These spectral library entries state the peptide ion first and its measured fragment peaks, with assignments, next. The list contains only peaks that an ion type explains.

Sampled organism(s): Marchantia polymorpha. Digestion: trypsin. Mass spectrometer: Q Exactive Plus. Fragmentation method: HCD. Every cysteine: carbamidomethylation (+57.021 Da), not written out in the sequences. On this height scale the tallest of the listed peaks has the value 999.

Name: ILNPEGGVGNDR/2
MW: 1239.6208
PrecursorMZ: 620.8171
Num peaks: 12
112.087 114 immonium R-NH3
175.119 258 y1+
199.180 593 a2+
227.176 366 b2+
341.217 237 b3+
404.193 103 y3+
450.712 625 y9++
507.731 155 y10++
674.320 401 y7+
803.362 213 y8+
900.414 999 y9+
1014.465 391 y10+
Match confidence: 98%

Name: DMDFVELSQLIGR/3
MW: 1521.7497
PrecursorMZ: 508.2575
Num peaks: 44
101.071 142 immonium Q
102.055 132 immonium E
104.053 66 immonium M
120.081 227 immonium F
158.092 59 y1-NH3+
175.119 231 y1+
198.087 66 int SQ-H2O
201.123 133 int LS
215.114 114 y2-NH3+
216.098 217 int SQ
219.079 932 a2+
219.149 199 int FV-CO
229.064 35 b2-H2O+
229.118 222 int VE
232.140 548 y2+
235.107 382 int DF-CO
247.074 330 b2+
247.144 135 int FV
263.102 407 int DF
328.196 68 y3-NH3+
328.689 51 y6-NH3++
329.181 113 int LSQ
342.202 47 int VEL
345.224 889 y3+
362.101 498 b3+
362.170 181 int DFV
376.185 90 int FVE
394.143 63 int MDF
458.308 999 y4+
491.212 110 int DFVE
569.340 207 y5-NH3+
580.239 65 a5+
586.366 470 y5+
608.239 164 b5+
655.387 73 y6-H2O+
656.371 136 y6-NH3+
673.398 874 y6+
737.282 195 b6+
786.480 355 y7+
850.361 48 b7+
897.512 98 y8-H2O+
898.500 68 y8-NH3+
915.524 386 y8+
1014.593 76 y9+
Match confidence: 99%

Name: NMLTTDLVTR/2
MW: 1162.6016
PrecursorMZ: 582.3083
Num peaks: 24
104.053 71 immonium M
173.128 55 int VT-CO
175.119 110 y1+
183.113 51 int VT-H2O
201.123 64 int VT
215.139 44 int LT
218.095 659 a2+
229.064 57 b2-NH3+
229.117 91 int DL
246.090 477 b2+
341.163 37 b3-H2O+
342.147 53 b3-NH3+
359.174 265 b3+
431.215 33 int LTTD
460.221 32 b4+
488.320 179 y4+
573.304 29 prec-H2O++
603.347 129 y5+
704.392 320 y6+
787.429 50 y7-H2O+
805.440 999 y7+
900.512 73 y8-H2O+
901.504 34 y8-NH3+
918.524 861 y8+
Match confidence: 99%